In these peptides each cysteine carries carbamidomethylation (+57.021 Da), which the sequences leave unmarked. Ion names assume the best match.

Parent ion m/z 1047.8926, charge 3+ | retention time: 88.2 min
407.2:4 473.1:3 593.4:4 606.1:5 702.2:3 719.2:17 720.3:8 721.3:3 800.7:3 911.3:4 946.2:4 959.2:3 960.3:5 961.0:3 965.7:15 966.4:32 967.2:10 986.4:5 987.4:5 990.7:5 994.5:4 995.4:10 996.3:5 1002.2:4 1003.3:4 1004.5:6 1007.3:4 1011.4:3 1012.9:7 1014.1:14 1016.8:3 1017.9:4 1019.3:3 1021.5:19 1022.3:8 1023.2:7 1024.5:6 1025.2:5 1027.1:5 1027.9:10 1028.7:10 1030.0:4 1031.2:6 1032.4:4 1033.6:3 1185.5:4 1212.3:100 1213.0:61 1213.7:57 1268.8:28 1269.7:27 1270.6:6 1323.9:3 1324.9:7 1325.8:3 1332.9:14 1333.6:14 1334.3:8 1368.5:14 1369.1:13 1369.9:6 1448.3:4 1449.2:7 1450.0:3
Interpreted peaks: 407.2 = b3 | 593.4 = y11²⁺ | 719.2 = b6 | 720.3 = b6 iso1 | 987.4 = y9 | 1021.5 = y19²⁺ | 1212.3 = y23²⁺ | 1213.7 = b11 | 1268.8 = y24²⁺ | 1332.9 = y25²⁺ | 1368.5 = y26²⁺ | 1448.3 = y27²⁺
Leading candidate: FVCAQLPNAVLESISVIDTPGILSGEKQR
Posterior probability: 0.90
Chemical formula: C138H229N37O44S
Mass error: +0.6 ppm
Matched intensity: 40%
Backbone bonds with an ion: 9 of 28
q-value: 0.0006
Measured neutral mass: 3140.656 Da
Residues whose order the peaks leave open: F1-V2, P7-V10, E12-D18, T19-P20, G21-R29

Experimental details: Digestion of the proteins employed trypsin. Precursor fragmentation: CID. Fragment m/z values are accurate only to about 0.5.